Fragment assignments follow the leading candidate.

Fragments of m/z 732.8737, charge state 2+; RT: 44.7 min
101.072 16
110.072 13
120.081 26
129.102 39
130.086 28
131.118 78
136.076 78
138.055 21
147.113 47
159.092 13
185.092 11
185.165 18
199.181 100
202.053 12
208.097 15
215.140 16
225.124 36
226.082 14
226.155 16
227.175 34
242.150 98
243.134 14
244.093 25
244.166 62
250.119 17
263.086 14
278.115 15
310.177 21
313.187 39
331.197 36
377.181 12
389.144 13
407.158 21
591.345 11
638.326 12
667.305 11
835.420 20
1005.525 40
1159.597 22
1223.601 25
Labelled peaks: b2 242.150, y2 244.166, y1 147.113, y9 1005.525, b3 313.187, y1-H2O 129.102, y3 331.197, b2-NH3 225.124, y1-NH3 130.086, Imm-F 120.081, y11 1223.601, y11-CH4SO 1159.597, y7 835.420, Imm-Q 101.072, y2-H2O 226.155, int. LE-CO 215.140, int. LE 243.134, int. SP 185.092, y5 591.345
Plausible peptides:
#1 LQAM(+15.99)GLEDLFSPK (prob. 99%)
Calculated mass: 1463.7330 Da
Mass error: -0.1 ppm
Matched intensity: 52%
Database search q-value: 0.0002
From protein: Antithrombin-III (antithrombin, Q9PTA8)
Position in protein: 355-367

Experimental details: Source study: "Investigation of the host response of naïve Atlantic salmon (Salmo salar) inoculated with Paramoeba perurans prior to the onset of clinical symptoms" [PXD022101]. Derived from Salmo salar. Sample conditions: material: blood serum. Proteolytic enzyme: trypsin. Measured on Q Exactive (HCD).